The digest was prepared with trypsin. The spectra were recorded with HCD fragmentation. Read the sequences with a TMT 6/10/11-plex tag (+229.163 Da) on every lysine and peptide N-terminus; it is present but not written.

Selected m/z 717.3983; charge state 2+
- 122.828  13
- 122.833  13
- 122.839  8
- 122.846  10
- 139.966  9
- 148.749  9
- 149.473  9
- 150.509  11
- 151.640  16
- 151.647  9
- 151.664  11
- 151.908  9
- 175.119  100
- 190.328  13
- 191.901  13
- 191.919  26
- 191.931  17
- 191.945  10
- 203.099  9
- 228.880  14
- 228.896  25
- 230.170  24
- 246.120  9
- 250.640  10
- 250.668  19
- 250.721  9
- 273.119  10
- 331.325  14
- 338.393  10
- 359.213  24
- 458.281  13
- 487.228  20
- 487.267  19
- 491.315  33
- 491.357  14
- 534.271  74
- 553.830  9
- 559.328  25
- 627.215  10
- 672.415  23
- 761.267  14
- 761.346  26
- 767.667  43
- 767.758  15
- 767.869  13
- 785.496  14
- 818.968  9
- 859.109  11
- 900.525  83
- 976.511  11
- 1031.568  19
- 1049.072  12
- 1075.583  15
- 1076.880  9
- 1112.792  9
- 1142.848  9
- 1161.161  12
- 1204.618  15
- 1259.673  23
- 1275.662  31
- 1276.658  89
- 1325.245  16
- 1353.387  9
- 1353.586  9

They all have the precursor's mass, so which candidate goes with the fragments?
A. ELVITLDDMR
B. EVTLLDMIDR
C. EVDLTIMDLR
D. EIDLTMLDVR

The answer is B.

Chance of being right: 99%
Explained peaks:
y1 175.12
b6 900.53
y4 534.27
b3 559.33
b1 359.21
tag ion 230.17
b9 1259.67
b4 672.42
b7 1031.57
y9 1075.58
b5 785.50
b2 458.28
y8 976.51
y2-NH3 273.12